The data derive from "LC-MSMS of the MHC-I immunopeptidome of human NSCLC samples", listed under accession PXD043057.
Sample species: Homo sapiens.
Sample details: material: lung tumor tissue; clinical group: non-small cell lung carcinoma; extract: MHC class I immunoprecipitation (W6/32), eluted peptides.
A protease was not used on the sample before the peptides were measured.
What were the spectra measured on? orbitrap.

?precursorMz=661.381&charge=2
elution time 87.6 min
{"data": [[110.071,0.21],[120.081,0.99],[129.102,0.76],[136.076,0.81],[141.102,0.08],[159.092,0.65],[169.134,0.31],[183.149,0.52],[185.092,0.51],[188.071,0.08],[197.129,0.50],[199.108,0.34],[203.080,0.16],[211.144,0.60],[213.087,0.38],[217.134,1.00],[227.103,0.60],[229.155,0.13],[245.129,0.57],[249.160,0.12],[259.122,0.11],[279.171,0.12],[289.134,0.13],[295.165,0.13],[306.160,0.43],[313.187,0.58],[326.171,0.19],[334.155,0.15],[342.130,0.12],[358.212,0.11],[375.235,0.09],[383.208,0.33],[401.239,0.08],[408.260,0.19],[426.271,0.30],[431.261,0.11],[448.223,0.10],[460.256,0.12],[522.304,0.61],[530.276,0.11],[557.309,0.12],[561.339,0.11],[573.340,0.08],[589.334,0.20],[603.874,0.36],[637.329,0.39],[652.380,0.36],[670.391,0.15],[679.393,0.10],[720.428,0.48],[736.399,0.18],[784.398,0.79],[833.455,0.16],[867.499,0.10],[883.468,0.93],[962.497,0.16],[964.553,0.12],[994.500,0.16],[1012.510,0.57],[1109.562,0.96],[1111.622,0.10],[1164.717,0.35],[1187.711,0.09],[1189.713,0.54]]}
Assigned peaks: {"295.165": "y2 +YI", "720.428": "y6", "867.499": "y7 +F", "964.553": "y8 +P", "1111.622": "y9 +F", "211.144": "b2 +LP", "358.212": "b3 +F", "183.149": "a2", "652.380": "precursor-18^2+", "313.187": "internal PSK", "426.271": "internal PSKL", "460.256": "internal FPSK", "557.309": "internal PFPSK", "589.334": "internal PSKLY", "670.391": "internal PFPSKL", "120.081": "F immonium", "136.076": "Y immonium"}
Peptide: LPFPFPSKLYI (near certain, 99%)
Mods: none; Molecular formula: C69H100N12O14; Monoisotopic mass: 1320.7482 Da; Share of listed intensity explained: 28%; Backbone bonds with an ion: 5 of 10; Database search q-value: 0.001; Protein match: Integrator complex subunit 14 (INTS14, Q96SY0); Protein's organism: Homo sapiens